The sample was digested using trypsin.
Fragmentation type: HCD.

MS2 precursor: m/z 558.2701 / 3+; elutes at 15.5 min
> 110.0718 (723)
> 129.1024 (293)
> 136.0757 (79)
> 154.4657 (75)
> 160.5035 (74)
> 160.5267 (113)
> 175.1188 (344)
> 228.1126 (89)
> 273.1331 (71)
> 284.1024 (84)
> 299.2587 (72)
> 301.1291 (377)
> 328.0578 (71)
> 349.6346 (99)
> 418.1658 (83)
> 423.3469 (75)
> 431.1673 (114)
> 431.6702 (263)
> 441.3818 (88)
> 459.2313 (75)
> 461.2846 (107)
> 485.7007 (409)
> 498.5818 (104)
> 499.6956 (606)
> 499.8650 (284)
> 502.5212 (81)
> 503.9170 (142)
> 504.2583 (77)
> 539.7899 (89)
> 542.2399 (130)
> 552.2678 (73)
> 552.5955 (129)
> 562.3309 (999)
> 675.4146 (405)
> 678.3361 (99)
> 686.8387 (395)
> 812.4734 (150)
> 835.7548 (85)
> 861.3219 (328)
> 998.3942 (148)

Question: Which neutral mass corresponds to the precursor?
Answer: That works out to 1671.788 Da: (m/z − 1.00728) × 3.

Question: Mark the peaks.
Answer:
- 175.12: y(1)+ +R
- 461.28: y(4)+ +ASK
- 562.33: y(5)+ +T
- 675.41: y(6)+ +I
- 812.47: y(7)+ +H
- 686.84: y(11)++
- 503.92: y(12)+++ +H
- 301.13: b(2)+ +YH
- 861.32: b(6)+
- 431.17: b(6)++
- 998.39: b(7)+ +H
- 499.70: b(7)++
- 678.34: y(11)-NH3++
- 273.13: a(2)+
- 552.27: p-H2O+++
- 552.60: p-NH3+++
- 110.07: imm H
- 136.08: imm Y

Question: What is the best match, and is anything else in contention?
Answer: {"YHC(cam)REDHITASKR": 0.99}